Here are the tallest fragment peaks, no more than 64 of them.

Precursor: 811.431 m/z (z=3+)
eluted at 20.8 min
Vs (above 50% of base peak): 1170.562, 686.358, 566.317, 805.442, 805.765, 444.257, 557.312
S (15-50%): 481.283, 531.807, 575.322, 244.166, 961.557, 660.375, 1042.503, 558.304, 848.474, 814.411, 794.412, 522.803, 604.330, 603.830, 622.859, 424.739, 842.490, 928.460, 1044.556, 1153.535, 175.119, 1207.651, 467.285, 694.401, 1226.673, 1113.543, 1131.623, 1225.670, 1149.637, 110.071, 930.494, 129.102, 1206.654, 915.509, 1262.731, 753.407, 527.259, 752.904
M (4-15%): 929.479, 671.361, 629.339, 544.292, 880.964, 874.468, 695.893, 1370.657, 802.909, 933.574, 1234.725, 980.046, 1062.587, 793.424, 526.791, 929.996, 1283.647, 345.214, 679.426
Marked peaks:
| m/z | ion |
|---|---|
| 175.119 | y1 |
| 444.257 | y4 |
| 558.304 | y5 |
| 629.339 | y6 |
| 686.358 | y7 |
| 814.411 | y8 |
| 928.460 | y9 |
| 1042.503 | y10 |
| 1113.543 | y11 |
| 1170.562 | y12 |
| 1283.647 | y13 |
| 694.401 | b6 |
| 848.474 | b8 |
| 424.739 | b8++ |
| 961.557 | b9 |
| 481.283 | b9++ |
| 531.807 | b10++ |
| 1149.637 | b11 |
| 575.322 | b11++ |
| 1262.731 | b12 |
| 660.375 | b13++ |
| 695.893 | b14++ |
| 1153.535 | y12-NH3 |
| 522.803 | b10-H2O++ |
| 1131.623 | b11-H2O |
| 566.317 | b11-H2O++ |
| 622.859 | b12-H2O++ |
| 929.479 | b19-NH3++ |
| 1234.725 | a12 |
| 110.071 | imm H |
Suggested sequence: HIRLSSPGITSIGANNQGANPTAR
Confidence: low
Lower-ranked matches: HVRLSTPGITSIGANNQGANPTAR, low
Different peptides fit this precursor.
Measured neutral mass: 2431.271 Da
Probably mixed in: VLRPVNYPQGTPGHGSVVVETPK/3 at m/z 811.11, with y2 244.166, y3 345.214, b6 679.426, b7 842.490, y9 915.509, y12 1206.654, b11 1225.670

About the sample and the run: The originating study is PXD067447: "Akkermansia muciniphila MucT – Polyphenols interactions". Organism: Akkermansia muciniphila ATCC BAA-835. Experimental condition: strain: MucT (ATCC BAA-835); material: cells; medium: basal medium; treatment: vehicle control; time: 12 h. Proteolysis: trypsin. Spectra were acquired by HCD fragmentation; the instrument was Orbitrap Exploris 480.